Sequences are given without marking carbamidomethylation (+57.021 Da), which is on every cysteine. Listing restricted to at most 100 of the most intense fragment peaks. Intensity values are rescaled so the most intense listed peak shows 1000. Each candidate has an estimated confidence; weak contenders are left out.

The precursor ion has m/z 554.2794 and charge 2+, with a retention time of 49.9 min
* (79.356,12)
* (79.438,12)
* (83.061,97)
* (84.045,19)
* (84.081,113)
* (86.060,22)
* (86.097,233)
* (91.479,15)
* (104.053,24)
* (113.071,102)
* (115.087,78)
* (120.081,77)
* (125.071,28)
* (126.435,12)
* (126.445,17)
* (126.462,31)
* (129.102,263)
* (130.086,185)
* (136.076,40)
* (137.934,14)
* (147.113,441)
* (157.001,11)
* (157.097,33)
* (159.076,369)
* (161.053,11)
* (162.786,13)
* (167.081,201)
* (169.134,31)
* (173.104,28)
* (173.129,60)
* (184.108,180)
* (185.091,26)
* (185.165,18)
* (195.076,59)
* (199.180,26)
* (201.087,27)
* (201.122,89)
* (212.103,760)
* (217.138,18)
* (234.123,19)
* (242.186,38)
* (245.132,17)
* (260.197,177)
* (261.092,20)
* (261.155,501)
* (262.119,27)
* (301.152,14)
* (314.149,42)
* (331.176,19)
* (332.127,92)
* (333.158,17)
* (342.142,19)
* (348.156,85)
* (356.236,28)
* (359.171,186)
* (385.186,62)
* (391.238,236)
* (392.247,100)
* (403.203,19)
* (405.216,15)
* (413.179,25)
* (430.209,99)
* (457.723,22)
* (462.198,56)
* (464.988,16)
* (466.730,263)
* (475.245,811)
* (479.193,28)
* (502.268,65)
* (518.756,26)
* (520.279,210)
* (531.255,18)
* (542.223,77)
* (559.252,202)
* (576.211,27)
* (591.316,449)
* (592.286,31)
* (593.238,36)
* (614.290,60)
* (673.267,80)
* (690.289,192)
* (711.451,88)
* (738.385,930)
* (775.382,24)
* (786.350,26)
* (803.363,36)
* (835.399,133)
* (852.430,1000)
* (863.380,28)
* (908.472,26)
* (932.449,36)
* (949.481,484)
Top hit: ASPNFAEMLK, probability 0.99
Mods: none; Calculated monoisotopic mass: 1106.5430 Da; Precursor error: +1.1 ppm; Explained intensity: 80%; Cleavages seen: 9 of 9; Cleavage: one end was not made by the enzyme; Stretches of unproven order: none
Fragment ions: 84.045 = Imm-E-18, 84.081 = Imm-K-17, 86.097 = Imm-L/I, 104.053 = Imm-M, 120.081 = Imm-F, 129.102 = y1-18, 130.086 = y1-17, 147.113 = y1, 157.097 = SP-28 internal, 159.076 = b2, 167.081 = SP-18 internal, 184.108 = PN-28 internal, 185.091 = SP internal, 201.087 = AE internal, 212.103 = PN internal, 217.138 = ML-28 internal, 234.123 = NF-28 internal, 242.186 = y2-18, 245.132 = ML internal, 260.197 = y2, 261.092 = EM internal, 262.119 = NF internal, 332.127 = AEM internal, 333.158 = NFA internal, 348.156 = FAE internal, 359.171 = PNF internal, 391.238 = y3, 430.209 = PNFA internal, 462.198 = NFAE internal, 466.730 = y8-17^2, 475.245 = y8^2, 479.193 = FAEM internal, 502.268 = y4-18, 518.756 = y9^2, 520.279 = y4, 559.252 = PNFAE internal, 591.316 = y5, 690.289 = PNFAEM internal, 738.385 = y6, 835.399 = y7-17, 852.430 = y7, 932.449 = y8-17, 949.481 = y8

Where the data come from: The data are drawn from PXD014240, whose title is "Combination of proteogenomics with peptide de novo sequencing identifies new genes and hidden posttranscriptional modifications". Sample from Sordaria macrospora. Recorded for this sample: strain: R19027 (wild type); genotype: wild type; genome: PRJNA391581; material: mycelium; time: 7 days; medium: BMM liquid medium; method: trypsin digestion, pH 8. Digested with trypsin.